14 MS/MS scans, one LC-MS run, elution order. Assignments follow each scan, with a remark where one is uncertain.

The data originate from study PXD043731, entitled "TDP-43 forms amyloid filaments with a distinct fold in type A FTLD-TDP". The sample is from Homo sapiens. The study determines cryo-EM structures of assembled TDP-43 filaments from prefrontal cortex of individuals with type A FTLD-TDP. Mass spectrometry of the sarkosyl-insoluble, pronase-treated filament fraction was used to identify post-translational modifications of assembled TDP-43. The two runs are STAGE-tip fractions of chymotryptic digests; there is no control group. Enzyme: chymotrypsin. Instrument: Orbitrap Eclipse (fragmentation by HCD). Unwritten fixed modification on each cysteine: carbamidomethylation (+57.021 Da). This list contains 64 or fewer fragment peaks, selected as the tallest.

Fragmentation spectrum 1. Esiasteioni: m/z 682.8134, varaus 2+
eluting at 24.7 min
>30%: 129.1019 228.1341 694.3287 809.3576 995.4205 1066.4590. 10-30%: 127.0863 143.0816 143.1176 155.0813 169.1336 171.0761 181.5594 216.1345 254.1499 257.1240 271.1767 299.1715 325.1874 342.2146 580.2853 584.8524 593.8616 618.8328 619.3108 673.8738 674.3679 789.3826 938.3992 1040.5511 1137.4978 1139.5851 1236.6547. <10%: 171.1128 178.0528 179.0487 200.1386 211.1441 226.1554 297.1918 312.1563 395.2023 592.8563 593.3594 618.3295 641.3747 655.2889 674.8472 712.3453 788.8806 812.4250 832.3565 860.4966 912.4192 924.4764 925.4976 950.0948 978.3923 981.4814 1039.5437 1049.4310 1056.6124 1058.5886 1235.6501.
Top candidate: GGLAAGEDNGQRGY - 99%
Formula: C55H85N19O22 | Monoisotopic mass: 1363.6117 Da | Error: +0.4 ppm | Bond coverage: 8 of 13 | Protein match: Alkyldihydroxyacetonephosphate synthase, peroxisomal (AGPS, O00116)
Peak annotations:
int(AA): 143.08
int(GL-CO): 143.12
int(GL): 171.11
a3+: 200.14
b3+: 228.13
a4+: 271.18
b4+: 299.17
y3+: 395.20
y5+: 580.29
y6+: 694.33
y7+: 809.36
y8+: 938.40
y9-NH3+: 978.39
y9+: 995.42
y10-NH3+: 1049.43
y10+: 1066.46
y11+: 1137.50

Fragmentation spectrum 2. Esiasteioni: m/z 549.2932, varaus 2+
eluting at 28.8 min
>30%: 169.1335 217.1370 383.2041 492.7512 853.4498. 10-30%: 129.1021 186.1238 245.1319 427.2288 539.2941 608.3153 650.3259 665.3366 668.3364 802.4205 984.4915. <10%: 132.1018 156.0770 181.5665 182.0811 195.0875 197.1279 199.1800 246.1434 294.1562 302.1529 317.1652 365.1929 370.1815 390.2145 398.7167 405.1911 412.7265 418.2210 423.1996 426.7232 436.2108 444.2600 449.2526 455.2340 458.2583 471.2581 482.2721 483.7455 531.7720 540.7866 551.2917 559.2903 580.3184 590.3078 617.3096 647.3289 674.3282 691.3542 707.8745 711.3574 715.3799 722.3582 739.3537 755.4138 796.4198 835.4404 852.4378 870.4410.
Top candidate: LMGKEGVHGGL - 99%
Formula: C47H80N14O14S | Monoisotopic mass: 1096.5699 Da | Error: +1.8 ppm | Bond coverage: 10 of 10 | Protein match: Profilin-1 (PFN1, P07737)
Peak annotations:
y1+: 132.10
int(GK): 186.12
int(HG): 195.09
a2+: 217.14
b2+: 245.13
y3+: 246.14
int(GVH): 294.16
b3+: 302.15
int(MGK): 317.17
y4-H2O+: 365.19
y4+: 383.20
y8++: 398.72
y9-H2O++: 418.22
int(EGVH): 423.20
b8++: 426.72
y9++: 427.23
b9++: 455.23
y5+: 482.27
b10++: 483.75
y10++: 492.75
y6+: 539.29
b5+: 559.29
y7-H2O+: 650.33
y7+: 668.34
b7+: 715.38
y9-H2O+: 835.44
b8+: 852.44
y9+: 853.45
y10+: 984.49

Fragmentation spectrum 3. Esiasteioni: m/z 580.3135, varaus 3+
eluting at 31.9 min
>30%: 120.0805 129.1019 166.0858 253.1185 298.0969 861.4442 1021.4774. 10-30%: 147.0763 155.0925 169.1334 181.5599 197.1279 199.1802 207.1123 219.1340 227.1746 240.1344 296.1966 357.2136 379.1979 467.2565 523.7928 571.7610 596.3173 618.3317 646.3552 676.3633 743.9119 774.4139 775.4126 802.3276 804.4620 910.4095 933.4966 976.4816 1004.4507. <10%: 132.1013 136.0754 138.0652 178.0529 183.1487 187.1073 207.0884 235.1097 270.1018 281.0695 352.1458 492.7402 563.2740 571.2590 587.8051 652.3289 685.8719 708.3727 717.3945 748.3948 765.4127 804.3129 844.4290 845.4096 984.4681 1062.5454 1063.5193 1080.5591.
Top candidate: LKQHNSGPNSKPVVSF - 90%
Formula: C77H123N23O23 | Monoisotopic mass: 1737.9162 Da | Error: +1.4 ppm | Bond coverage: 7 of 15 | Protein match: Succinate--CoA ligase [ADP/GDP-forming] subunit alpha, mitochondrial (SUCLG1, P53597)
Peak annotations:
imm F: 120.08
y1+: 166.09
y2-H2O+: 235.11
y2+: 253.12
int(PVV): 296.20
b11-NH3++: 587.81
b11++: 596.32
b13-NH3++: 685.87
b6+: 708.37
b14++: 743.91
b7+: 765.41
b8-H2O+: 844.43
b8-NH3+: 845.41
b9+: 976.48
b10+: 1063.52

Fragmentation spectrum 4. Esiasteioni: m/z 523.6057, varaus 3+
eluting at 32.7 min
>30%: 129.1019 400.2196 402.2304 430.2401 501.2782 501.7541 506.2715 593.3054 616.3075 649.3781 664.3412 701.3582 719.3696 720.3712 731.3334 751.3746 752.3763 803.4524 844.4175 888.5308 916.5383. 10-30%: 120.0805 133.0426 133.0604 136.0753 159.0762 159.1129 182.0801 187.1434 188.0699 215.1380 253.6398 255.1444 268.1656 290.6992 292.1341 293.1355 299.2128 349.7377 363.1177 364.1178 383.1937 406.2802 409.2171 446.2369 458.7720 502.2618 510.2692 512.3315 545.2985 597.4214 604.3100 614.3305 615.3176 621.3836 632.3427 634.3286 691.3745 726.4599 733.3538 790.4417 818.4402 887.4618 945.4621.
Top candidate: TRTSVSSVSASPSRF - 99%
Formula: C65H109N21O24 | Monoisotopic mass: 1567.7954 Da | Error: -0.1 ppm | Bond coverage: 9 of 14 | Protein match: Neurofilament heavy polypeptide (NEFH, P12036)
Peak annotations:
imm F: 120.08
y4++: 253.64
y3+: 409.22
b4+: 446.24
y4+: 506.27
b5+: 545.30
y5+: 593.31
b6-H2O+: 614.33
b6-NH3+: 615.32
b6+: 632.34
y6+: 664.34
a7+: 691.37
b7-H2O+: 701.36
b7+: 719.37
y7+: 751.37
a8+: 790.44
b8+: 818.44
b9-H2O+: 887.46

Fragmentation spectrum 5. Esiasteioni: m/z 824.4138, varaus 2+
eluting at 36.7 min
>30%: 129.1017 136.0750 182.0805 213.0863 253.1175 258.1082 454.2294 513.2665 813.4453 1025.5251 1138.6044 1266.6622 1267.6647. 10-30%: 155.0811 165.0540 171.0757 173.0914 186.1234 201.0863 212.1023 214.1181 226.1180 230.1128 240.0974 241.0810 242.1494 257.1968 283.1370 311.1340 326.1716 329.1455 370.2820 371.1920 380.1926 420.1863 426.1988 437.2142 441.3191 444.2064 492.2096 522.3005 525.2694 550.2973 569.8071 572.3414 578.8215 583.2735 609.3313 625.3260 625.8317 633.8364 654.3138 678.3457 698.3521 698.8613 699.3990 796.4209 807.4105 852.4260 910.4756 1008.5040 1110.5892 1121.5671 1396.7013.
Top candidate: KKLAEENPDLQEAY - 99%
Formula: C72H114N18O26 | Monoisotopic mass: 1646.8152 Da | Error: -1.3 ppm | Bond coverage: 10 of 13 | Protein match: Ganglioside-induced differentiation-associated protein 1 (GDAP1, Q8TB36)
Peak annotations:
imm Y: 136.08
int(AE-CO): 173.09
y1+: 182.08
int(AE): 201.09
int(NP): 212.10
int(PD): 213.09
int(QE-CO): 230.11
int(QE-H2O): 240.10
int(LQ): 242.15
y2+: 253.12
b2+: 257.20
int(QE): 258.11
int(QEA-H2O): 311.13
int(PDL): 326.17
int(QEA): 329.15
b3+: 370.28
int(LQE): 371.19
b4+: 441.32
int(PDLQ): 454.23
y4-H2O+: 492.21
b9++: 513.27
b10++: 569.81
int(PDLQE): 583.27
b11-NH3++: 625.33
b11-NH3++ isotope: 625.83
b11++: 633.84
b12++: 698.35
b6+: 699.40
b7-NH3+: 796.42
b7+: 813.45
b9-NH3+: 1008.50
b9+: 1025.53
b10-NH3+: 1121.57
b10+: 1138.60
b11+: 1266.66
b11+ isotope: 1267.66

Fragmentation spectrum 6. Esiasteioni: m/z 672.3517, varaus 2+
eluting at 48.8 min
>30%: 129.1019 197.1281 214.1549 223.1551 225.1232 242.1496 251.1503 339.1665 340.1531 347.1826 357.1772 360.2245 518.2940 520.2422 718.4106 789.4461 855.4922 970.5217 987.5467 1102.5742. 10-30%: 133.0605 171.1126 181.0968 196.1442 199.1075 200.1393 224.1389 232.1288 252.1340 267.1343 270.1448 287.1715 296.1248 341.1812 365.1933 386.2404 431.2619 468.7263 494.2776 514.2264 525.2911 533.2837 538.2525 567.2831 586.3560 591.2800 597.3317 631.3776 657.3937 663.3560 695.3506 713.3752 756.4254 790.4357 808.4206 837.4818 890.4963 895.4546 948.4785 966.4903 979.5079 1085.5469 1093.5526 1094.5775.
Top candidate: HLNPAKSDTITF - 90%
Formula: C60H94N16O19 | Monoisotopic mass: 1342.6881 Da | Error: +0.5 ppm | Bond coverage: 4 of 11 | Protein match: Carnitine O-palmitoyltransferase 2, mitochondrial (CPT2, P23786)
Peak annotations:
a2+: 223.16
b2+: 251.15
y2+: 267.13
b3-H2O+: 347.18
b3+: 365.19
b5+: 533.28
y9+: 979.51
y10+: 1093.55

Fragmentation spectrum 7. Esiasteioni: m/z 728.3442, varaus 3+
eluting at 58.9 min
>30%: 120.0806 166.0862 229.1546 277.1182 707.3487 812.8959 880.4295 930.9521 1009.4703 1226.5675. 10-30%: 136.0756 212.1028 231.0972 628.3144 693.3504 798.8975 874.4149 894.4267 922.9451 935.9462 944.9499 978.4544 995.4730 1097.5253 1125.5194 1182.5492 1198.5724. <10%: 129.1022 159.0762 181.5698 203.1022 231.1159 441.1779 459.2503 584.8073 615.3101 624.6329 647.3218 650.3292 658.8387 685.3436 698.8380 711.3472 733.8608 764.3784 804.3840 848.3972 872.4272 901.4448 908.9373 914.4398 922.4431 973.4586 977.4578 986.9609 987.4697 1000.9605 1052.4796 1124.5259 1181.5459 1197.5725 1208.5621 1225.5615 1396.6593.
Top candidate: GTPTREQIREMNPNYTEF - 90%
Formula: C93H143N27O32S | Monoisotopic mass: 2182.0113 Da | Error: -0.2 ppm | Bond coverage: 8 of 17
Peak annotations:
imm F: 120.08
imm Y: 136.08
b2+: 159.08
y1+: 166.09
int(TE-CO): 203.10
int(NP): 212.10
int(TE): 231.10
y2-H2O+: 277.12
b10++: 584.81
b11++: 650.33
b12-NH3++: 698.84
b12++: 707.35
b14-NH3++: 804.38
b14++: 812.90
b15++: 894.43
b16-H2O++: 935.95
b16++: 944.95
b17-NH3++: 1000.96
b17++: 1009.47
b12-NH3+: 1396.66

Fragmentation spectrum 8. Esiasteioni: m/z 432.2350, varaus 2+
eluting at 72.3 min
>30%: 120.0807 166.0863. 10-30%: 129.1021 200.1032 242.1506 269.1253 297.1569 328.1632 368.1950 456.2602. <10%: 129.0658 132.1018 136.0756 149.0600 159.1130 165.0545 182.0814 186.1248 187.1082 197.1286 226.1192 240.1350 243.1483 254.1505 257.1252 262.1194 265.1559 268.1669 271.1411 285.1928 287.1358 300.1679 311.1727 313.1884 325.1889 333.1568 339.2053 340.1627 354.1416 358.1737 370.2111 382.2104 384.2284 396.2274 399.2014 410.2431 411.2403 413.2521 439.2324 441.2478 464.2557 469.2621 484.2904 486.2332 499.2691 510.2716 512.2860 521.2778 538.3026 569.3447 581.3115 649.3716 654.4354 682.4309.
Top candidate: GAIAGAASVF - 99%
Formula: C39H62N10O12 | Monoisotopic mass: 862.4549 Da | Error: +0.7 ppm | Bond coverage: 8 of 9 | Protein match: Tricarboxylate transport protein, mitochondrial (SLC25A1, P53007)
Peak annotations:
imm F: 120.08
b2+: 129.07
int(SV-CO): 159.11
y1+: 166.09
int(SV): 187.11
int(AGA): 200.10
b3+: 242.15
y2+: 265.16
int(AGAA): 271.14
a4+: 285.19
int(GAAS): 287.14
b4+: 313.19
b5+: 370.21
a6+: 413.25
b6+: 441.25
a7+: 484.29
b7+: 512.29
b8-H2O+: 581.31

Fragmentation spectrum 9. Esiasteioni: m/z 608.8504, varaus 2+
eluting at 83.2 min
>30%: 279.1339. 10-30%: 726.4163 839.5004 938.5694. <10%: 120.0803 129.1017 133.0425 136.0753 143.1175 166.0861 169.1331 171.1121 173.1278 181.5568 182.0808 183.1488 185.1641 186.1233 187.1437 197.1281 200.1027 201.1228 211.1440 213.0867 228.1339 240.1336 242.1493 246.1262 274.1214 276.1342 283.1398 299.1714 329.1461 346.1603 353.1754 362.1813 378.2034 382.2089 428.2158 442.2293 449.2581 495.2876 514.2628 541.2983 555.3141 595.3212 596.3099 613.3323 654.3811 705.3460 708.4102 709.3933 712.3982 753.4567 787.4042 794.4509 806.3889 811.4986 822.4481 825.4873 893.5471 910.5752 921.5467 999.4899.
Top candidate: GKVNDVLIVPY - 99%
Formula: C57H93N13O16 | Monoisotopic mass: 1215.6863 Da | Error: -0.1 ppm | Bond coverage: 7 of 10 | Protein match: Zinc finger protein 638 (ZNF638, Q14966)
Peak annotations:
imm Y: 136.08
int(VP-CO): 169.13
y1+: 182.08
b2+: 186.12
int(VP): 197.13
y2+: 279.13
int(VND): 329.15
y3+: 378.20
b4-NH3+: 382.21
int(VNDV): 428.22
int(NDVL): 442.23
b5+: 514.26
b6-H2O+: 595.32
b6-NH3+: 596.31
b6+: 613.33
b7-H2O+: 708.41
b7-NH3+: 709.39
b7+: 726.42
b8+: 839.50
a9+: 910.58
b9-NH3+: 921.55
b9+: 938.57

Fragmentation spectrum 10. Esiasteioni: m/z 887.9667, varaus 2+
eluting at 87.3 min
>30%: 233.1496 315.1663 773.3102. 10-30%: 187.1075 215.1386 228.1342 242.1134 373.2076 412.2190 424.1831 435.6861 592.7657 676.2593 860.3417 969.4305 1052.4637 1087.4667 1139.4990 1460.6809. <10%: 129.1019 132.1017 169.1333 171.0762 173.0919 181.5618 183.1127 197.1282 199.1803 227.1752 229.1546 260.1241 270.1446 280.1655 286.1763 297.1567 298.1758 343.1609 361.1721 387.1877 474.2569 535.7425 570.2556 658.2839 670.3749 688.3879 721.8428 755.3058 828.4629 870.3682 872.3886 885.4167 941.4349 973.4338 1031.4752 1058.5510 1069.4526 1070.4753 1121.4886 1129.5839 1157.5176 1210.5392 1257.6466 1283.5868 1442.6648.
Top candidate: LIAGMKDVTEAQIGDTL - 90%
Formula: C76H131N19O27S | Monoisotopic mass: 1773.9183 Da | Error: +0.3 ppm | Bond coverage: 7 of 16 | Protein match: Translation factor GUF1, mitochondrial (GUF1, Q8N442)
Peak annotations:
y1+: 132.10
a2+: 199.18
y2-H2O+: 215.14
b2+: 227.18
y2+: 233.15
y4-H2O+: 387.19
b8+: 828.46
b10+: 1058.55
b11+: 1129.58
b12+: 1257.65
y14-NH3+: 1460.68

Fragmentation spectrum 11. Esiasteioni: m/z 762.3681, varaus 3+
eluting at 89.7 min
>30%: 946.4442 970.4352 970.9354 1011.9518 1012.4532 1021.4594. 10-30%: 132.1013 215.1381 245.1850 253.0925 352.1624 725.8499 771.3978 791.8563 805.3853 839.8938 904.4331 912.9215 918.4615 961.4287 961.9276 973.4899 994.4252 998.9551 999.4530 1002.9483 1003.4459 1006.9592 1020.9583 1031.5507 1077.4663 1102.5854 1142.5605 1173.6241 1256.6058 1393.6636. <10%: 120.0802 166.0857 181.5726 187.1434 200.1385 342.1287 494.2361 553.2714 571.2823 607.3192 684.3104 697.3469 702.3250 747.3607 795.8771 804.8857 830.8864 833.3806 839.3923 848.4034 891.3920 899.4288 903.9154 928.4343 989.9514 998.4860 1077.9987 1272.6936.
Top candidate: ELDGRMPFPVNHGASSEDTLL - 99%
Formula: C98H153N27O34S | Monoisotopic mass: 2284.0794 Da | Error: +1.3 ppm | Bond coverage: 13 of 20 | Protein match: Ubiquitin carboxyl-terminal hydrolase isozyme L1 (UCHL1, P09936)
Peak annotations:
imm F: 120.08
y1+: 132.10
a2+: 215.14
y2+: 245.19
b5-H2O+: 553.27
b5+: 571.28
b6-H2O+: 684.31
b12++: 697.35
b6+: 702.33
b13++: 725.85
b15-H2O++: 795.88
b15++: 804.89
b15++ isotope: 805.39
b16-H2O++: 839.39
b16-NH3++: 839.89
b16++: 848.40
b17-H2O++: 903.92
b17++: 912.92
b8-H2O+: 928.43
b8+: 946.44
b18-H2O++: 961.43
b18-NH3++: 961.93
b18++: 970.44
b18++ isotope: 970.94
b19-H2O++: 1011.95
b19-NH3++: 1012.45
b19++: 1020.96
b19++ isotope: 1021.46
b10+: 1142.56
b11+: 1256.61
b12+: 1393.66
Likely also present: DHVAALFPGDVDRL [z=2] - b2+ 253.09, b3+ 352.16, b5+ 494.24, b6+ 607.32, y7+ 771.40, y9+ 1031.55, y10+ 1102.59, y11+ 1173.62, y12+ 1272.69

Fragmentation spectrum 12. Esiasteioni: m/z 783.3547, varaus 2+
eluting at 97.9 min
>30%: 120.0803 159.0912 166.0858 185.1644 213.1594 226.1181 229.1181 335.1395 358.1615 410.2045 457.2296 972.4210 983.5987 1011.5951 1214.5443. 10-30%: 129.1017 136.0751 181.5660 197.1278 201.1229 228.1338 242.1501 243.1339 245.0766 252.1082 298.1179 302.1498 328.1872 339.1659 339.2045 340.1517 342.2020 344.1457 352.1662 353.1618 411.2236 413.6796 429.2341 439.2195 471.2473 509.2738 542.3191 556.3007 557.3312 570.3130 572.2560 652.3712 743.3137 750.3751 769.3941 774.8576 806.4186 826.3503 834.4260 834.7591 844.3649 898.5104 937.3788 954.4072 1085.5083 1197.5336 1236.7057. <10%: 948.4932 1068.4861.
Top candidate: NHTFNETQIEWF - 99%
Formula: C72H96N18O22 | Monoisotopic mass: 1564.6947 Da | Error: +0.1 ppm | Bond coverage: 8 of 11 | Protein match: Aconitate hydratase, mitochondrial (ACO2, Q99798)
Peak annotations:
imm F: 120.08
imm W: 159.09
y1+: 166.09
b2+: 252.11
y2+: 352.17
b3+: 353.16
b7-H2O++: 413.68
b6+: 743.31
b7-H2O+: 826.35
b7+: 844.36
b8-H2O+: 954.41
b8+: 972.42
b9-NH3+: 1068.49
b9+: 1085.51
b10-NH3+: 1197.53
b10+: 1214.54

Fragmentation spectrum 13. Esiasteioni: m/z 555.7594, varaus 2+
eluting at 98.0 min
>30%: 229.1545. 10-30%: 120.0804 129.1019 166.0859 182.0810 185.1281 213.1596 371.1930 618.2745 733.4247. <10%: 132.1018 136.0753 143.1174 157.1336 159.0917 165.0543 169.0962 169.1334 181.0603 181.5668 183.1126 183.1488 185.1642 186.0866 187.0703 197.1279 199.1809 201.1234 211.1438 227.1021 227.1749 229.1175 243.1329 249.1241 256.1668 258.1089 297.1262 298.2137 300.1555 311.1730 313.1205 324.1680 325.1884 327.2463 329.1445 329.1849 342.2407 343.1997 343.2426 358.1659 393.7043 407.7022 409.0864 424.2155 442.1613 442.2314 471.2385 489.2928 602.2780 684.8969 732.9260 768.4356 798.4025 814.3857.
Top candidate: VSHFM(+15.99)PVMF - 70%; else VSHFMPVM(+15.99)F - 20%
The doubt is over which residue is modified.
Protein match: Elongation factor Tu, mitochondrial (TUFM, P49411)
Peak annotations (best match):
imm F: 120.08
y1+: 166.09
b2-H2O+: 169.10
y2+: 297.13
b3+: 324.17
b6++: 358.17
b7++: 407.70
b4+: 471.24
b5+: 618.27
b7+: 814.39

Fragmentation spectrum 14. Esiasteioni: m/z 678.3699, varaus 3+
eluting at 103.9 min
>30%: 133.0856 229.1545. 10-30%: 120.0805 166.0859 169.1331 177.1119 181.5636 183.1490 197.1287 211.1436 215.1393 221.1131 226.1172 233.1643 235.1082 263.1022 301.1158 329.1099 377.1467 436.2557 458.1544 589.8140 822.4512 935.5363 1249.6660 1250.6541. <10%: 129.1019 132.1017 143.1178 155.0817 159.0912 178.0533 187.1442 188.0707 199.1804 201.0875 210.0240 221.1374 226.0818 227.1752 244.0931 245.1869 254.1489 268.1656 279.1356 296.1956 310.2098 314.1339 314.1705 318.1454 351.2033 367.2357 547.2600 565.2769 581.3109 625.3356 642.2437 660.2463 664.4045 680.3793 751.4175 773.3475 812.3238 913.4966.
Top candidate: VPPPFAAAAINEAIEAEIPL - 90%
Formula: C95H149N21O28 | Monoisotopic mass: 2032.0881 Da | Error: -0.1 ppm | Bond coverage: 8 of 19 | Protein match: Succinate--CoA ligase [ADP/GDP-forming] subunit alpha, mitochondrial (SUCLG1, P53597)
Peak annotations:
imm F: 120.08
y1+: 132.10
a2+: 169.13
b2+: 197.13
y2-H2O+: 211.14
y2+: 229.15
int(EAI): 314.17
int(PPPFAA): 581.31
b7+: 680.38
b8+: 751.42
b9+: 822.45
b10+: 935.54
b13+: 1249.67